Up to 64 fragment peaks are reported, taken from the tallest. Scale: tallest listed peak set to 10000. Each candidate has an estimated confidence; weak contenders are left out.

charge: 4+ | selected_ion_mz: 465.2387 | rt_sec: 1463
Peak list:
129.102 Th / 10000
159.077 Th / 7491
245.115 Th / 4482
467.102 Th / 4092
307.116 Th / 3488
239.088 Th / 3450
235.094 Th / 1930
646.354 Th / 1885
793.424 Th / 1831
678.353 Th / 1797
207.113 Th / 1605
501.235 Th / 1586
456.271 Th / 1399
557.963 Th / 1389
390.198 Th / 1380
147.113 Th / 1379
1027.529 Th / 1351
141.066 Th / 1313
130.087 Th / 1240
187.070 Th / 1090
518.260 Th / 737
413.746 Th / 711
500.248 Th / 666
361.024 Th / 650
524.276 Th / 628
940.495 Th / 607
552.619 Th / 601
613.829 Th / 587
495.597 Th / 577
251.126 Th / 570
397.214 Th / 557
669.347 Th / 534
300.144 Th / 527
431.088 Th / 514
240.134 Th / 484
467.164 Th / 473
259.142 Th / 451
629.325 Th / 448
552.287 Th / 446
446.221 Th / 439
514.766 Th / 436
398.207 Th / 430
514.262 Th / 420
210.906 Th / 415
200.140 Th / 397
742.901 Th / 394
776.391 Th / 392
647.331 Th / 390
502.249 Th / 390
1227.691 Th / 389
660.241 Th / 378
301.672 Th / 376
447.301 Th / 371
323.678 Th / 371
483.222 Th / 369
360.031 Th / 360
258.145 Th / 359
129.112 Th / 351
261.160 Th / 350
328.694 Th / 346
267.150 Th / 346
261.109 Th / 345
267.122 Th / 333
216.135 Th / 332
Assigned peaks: 147.11 [y1+ +K] | 390.20 [y3+ +NE] | 518.26 [y4+ +Q] | 646.35 [y5+ +K] | 323.68 [y5++] | 793.42 [y6+ +F] | 397.21 [y6++] | 940.50 [y7+ +F] | 1027.53 [y8+ +S] | 514.26 [y8++] | 613.83 [y10++ +AK] | 678.35 [y11++ +E] | 524.28 [y13+++ +SK] | 557.96 [y14+++ +T] | 187.07 [b2+ +DA] | 129.10 [y1-H2O+] | 130.09 [y1-NH3+] | 258.15 [y2-H2O+] | 500.25 [y4-H2O+] | 501.24 [y4-NH3+] | 629.33 [y5-NH3+] | 776.39 [y6-NH3+] | 669.35 [y11-H2O++] | 159.08 [a2+] | 514.77 [y8++ 13C]
Possible identities:
* DATSKEAKSFFKQNEK 0.99
Mass error: -0.6 ppm
Intensity explained: 53%
Taxon: Homo sapiens
Order taken from the database: D1-A2, S4-K5, A7-K8, N14-E15

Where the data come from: Sample: Homo sapiens. Recorded for this sample: method: Asp-N digestion; ptm analysed: phosphorylation. MS/MS fragmentation: HCD.